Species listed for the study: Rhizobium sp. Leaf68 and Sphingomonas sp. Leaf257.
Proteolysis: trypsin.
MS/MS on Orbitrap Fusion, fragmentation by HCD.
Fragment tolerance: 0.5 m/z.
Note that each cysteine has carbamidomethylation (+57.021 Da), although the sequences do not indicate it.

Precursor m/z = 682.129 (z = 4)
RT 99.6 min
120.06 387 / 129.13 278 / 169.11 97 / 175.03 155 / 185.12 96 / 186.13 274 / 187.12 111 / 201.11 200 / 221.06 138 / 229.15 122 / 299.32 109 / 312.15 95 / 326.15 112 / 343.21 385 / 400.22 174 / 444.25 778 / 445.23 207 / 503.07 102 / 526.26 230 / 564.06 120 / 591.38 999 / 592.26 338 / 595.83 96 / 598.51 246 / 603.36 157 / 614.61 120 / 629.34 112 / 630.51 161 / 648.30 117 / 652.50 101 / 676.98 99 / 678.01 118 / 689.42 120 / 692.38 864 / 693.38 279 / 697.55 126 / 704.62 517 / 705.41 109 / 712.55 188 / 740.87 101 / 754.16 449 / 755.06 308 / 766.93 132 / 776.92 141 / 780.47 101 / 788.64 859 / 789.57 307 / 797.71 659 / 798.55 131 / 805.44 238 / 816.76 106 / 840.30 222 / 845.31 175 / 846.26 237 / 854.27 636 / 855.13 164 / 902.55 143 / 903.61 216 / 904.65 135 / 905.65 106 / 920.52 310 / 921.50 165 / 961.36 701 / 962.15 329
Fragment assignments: y_1 = 175.03; y_3 = 343.21; y_4 = 444.25; y_5 = 591.38; y_6 = 692.38; y_7 = 805.44; y_8 = 920.52; y_15^2 = 816.76; b_2 = 186.13; b_3 = 299.32; b_7 = 629.34; b_12^2 = 598.51; b_14^2 = 704.62; b_15^2 = 754.16; b_16^2 = 797.71; b_17^2 = 854.27; b_18^2 = 903.61; b_19^2 = 961.36; y_2-NH3 = 229.15; y_3-NH3 = 326.15; b_2-NH3 = 169.11; b_16-H2O^2 = 788.64; immonium F = 120.06; y_4 13C = 445.23; y_5 13C = 592.26; y_6 13C = 693.38; y_8 13C = 921.50
Ranking:
1) GKLDGSAIRVPTPDVSLVDLTFTPAR | 99%
Elemental formula: C121H201N33O38; Theoretical neutral mass: 2724.4810 Da; Share of listed intensity explained: 64%; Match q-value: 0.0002